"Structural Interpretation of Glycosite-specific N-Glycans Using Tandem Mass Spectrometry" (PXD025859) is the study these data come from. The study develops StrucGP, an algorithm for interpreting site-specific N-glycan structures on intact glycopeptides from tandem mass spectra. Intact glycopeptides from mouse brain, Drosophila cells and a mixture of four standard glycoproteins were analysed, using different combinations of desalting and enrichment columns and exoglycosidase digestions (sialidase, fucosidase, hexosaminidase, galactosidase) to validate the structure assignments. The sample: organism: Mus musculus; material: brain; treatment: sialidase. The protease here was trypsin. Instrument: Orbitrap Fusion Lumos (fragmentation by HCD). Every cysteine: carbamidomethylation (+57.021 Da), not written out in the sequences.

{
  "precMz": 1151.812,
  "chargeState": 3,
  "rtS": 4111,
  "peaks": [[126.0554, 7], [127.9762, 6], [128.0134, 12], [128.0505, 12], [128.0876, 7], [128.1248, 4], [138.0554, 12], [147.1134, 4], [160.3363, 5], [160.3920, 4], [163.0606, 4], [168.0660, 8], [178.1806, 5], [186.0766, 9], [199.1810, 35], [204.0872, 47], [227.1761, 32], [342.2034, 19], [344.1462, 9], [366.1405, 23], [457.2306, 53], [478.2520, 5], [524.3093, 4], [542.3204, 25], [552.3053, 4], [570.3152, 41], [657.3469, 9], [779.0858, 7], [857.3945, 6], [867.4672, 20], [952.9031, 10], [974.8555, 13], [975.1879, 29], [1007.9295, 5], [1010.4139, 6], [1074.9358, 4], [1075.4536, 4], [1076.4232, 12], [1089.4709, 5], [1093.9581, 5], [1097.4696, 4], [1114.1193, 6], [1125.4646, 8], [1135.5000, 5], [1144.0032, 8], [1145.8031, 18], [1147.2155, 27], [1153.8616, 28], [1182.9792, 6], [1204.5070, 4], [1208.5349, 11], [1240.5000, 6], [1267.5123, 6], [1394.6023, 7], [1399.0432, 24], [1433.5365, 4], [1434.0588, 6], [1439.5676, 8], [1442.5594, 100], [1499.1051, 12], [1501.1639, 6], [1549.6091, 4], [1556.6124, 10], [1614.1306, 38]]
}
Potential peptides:
1. LLDDISN[Ammonia-loss]GYDDTEDGGHTLGDCSYSYETTEK | leaning, 70%
2. another sequence or form | doubtful, 30%
Observed mass: 3452.414 Da
Ion assignments: 147.1134 = y(1); 199.1810 = a(2); 227.1761 = b(2); 342.2034 = b(3); 344.1462 = internal LDD; 457.2306 = b(4); 478.2520 = y(4); 542.3204 = a(5); 552.3053 = b(5)-H2O; 570.3152 = b(5); 657.3469 = b(6); 857.3945 = y(7); 952.9031 = y(17)^2; 1007.9295 = b(19)^2; 1010.4139 = y(18)^2; 1074.9358 = y(19)^2; 1076.4232 = y(29)^3; 1089.4709 = b(10); 1093.9581 = b(21)^2; 1114.1193 = y(30)^3; 1125.4646 = y(20)^2; 1145.8031 = precursor-H2O^3; 1182.9792 = y(21)^2; 1204.5070 = b(11); 1240.5000 = y(22)^2; 1267.5123 = y(10); 1399.0432 = y(25)^2; 1439.5676 = y(12); 1442.5594 = y(26)^2; 1499.1051 = y(27)^2; 1549.6091 = b(14); 1556.6124 = y(28)^2; 1614.1306 = y(29)^2